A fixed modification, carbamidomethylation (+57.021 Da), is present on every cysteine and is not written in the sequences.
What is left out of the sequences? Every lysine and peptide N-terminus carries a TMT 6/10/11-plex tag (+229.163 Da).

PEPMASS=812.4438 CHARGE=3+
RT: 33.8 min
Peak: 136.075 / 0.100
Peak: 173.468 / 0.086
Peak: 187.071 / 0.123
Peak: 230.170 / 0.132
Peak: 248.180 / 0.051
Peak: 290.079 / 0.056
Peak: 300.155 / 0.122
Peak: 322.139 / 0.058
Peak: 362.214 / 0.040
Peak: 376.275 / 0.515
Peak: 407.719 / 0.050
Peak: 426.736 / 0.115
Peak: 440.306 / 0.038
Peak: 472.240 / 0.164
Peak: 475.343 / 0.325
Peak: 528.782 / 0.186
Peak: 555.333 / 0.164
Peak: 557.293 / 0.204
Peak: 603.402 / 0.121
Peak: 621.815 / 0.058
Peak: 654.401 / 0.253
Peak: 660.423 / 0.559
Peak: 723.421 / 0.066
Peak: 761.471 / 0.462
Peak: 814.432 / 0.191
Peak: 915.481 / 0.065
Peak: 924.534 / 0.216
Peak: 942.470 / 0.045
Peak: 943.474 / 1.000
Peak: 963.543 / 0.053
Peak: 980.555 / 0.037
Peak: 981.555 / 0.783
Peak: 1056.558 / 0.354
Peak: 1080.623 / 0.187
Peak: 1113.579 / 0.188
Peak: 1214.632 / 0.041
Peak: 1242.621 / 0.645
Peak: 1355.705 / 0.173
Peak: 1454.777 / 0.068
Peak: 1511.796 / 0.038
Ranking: {"PLDVCEIGELVGYTGQVK": "very strong"}
Modified residues: only the fixed ones | Formula: C103[13C]8H181N23[15N]2O33S | Matched intensity: 86% | Cleavages seen: 16 of 17 | Protein match: Inorganic pyrophosphatase (CTHT_0054290, G0SBP3) | Order not fixed by the main ion series: P1-L2
Marked peaks:
Peak: 136.075 / 0.100 (immonium Y)
Peak: 173.468 / 0.086 (n/a)
Peak: 187.071 / 0.123 (int. GE)
Peak: 230.170 / 0.132 (intact tag)
Peak: 248.180 / 0.051 (n/a)
Peak: 290.079 / 0.056 (int. CE)
Peak: 300.155 / 0.122 (int. EIG)
Peak: 322.139 / 0.058 (int. GYT)
Peak: 362.214 / 0.040 (n/a)
Peak: 376.275 / 0.515 (y1)
Peak: 407.719 / 0.050 (n/a)
Peak: 426.736 / 0.115 (n/a)
Peak: 440.306 / 0.038 (b2)
Peak: 472.240 / 0.164 (n/a)
Peak: 475.343 / 0.325 (y2)
Peak: 528.782 / 0.186 (n/a)
Peak: 555.333 / 0.164 (b3)
Peak: 557.293 / 0.204 (n/a)
Peak: 603.402 / 0.121 (y3)
Peak: 621.815 / 0.058 (n/a)
Peak: 654.401 / 0.253 (b4)
Peak: 660.423 / 0.559 (y4)
Peak: 723.421 / 0.066 (n/a)
Peak: 761.471 / 0.462 (y5)
Peak: 814.432 / 0.191 (b5)
Peak: 915.481 / 0.065 (a6)
Peak: 924.534 / 0.216 (y6)
Peak: 942.470 / 0.045 (n/a)
Peak: 943.474 / 1.000 (b6)
Peak: 963.543 / 0.053 (y7-H2O)
Peak: 980.555 / 0.037 (n/a)
Peak: 981.555 / 0.783 (y7)
Peak: 1056.558 / 0.354 (b7)
Peak: 1080.623 / 0.187 (y8)
Peak: 1113.579 / 0.188 (b8)
Peak: 1214.632 / 0.041 (a9)
Peak: 1242.621 / 0.645 (b9)
Peak: 1355.705 / 0.173 (b10)
Peak: 1454.777 / 0.068 (b11)
Peak: 1511.796 / 0.038 (b12)

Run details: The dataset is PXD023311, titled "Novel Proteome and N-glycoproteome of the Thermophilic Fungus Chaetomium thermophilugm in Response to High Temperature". The sample was sourced from Thermochaetoides thermophila. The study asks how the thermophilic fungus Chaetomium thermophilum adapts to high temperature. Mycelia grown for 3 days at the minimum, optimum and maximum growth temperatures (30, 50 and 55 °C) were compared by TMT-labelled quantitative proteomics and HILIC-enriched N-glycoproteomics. The protein sample was treated with trypsin for digestion. The measurements used Q Exactive Plus as the mass spectrometer and HCD for fragmentation.